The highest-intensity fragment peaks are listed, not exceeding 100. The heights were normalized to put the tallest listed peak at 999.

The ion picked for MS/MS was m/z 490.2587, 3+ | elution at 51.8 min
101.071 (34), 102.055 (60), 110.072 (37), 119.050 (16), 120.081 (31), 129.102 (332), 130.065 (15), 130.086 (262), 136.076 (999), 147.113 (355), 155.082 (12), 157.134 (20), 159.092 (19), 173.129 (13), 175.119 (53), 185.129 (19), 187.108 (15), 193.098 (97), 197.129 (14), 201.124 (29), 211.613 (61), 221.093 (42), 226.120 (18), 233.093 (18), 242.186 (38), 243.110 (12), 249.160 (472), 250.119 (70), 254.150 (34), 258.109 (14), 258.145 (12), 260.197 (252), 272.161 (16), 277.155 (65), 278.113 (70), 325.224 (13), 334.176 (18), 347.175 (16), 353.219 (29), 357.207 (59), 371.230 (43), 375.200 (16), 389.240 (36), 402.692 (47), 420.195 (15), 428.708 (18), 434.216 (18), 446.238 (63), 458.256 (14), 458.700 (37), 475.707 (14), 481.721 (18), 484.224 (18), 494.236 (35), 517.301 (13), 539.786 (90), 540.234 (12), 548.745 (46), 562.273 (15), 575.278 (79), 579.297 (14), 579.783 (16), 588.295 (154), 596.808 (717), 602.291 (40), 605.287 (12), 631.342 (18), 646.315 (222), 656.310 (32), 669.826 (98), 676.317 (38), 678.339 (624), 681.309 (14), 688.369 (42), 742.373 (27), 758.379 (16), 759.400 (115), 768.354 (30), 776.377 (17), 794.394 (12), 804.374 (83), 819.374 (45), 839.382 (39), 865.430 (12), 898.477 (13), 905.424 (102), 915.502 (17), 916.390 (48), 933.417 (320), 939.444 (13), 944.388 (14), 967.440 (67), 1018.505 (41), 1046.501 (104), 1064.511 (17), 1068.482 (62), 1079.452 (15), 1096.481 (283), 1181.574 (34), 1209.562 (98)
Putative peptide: LYNYRQNQELK
Est. probability: 0.99
Elemental formula: C65H101N19O20; Monoisotopic mass: 1467.7470 Da; Share of listed intensity explained: 64%; Bond coverage: 10 of 10; Protein: Complement C3 (C3, P01024); Stretches of unproven order: none
Annotated peaks: 101.07 (immonium Q), 102.06 (immonium E), 129.10 (y1-H2O), 130.09 (y1-NH3), 136.08 (immonium Y), 147.11 (y1), 242.19 (y2-H2O), 243.11 (int. QN), 249.16 (a2), 250.12 (int. YN-CO), 258.11 (int. QE), 260.20 (y2), 277.16 (b2), 278.11 (int. YN), 347.18 (b5-NH3++), 371.23 (y3-H2O), 389.24 (y3), 434.22 (int. NYR), 458.26 (y7++), 517.30 (y4), 539.79 (y8++), 562.27 (int. NYRQ), 588.30 (y9-NH3++), 596.81 (y9++), 605.29 (b9++), 631.34 (y5), 669.83 (y10-NH3++), 678.34 (y10++), 742.37 (y6-NH3), 759.40 (y6), 898.48 (y7-NH3), 915.50 (y7), 1181.57 (a9), 1209.56 (b9)

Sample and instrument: The sample was prepared from Homo sapiens. Sample details: material: stimulated saliva; extract: LysC and trypsin digest; method: nano-LC C18 reversed phase, Q Exactive HF, top12 DDA HCD. The fragments were produced by HCD.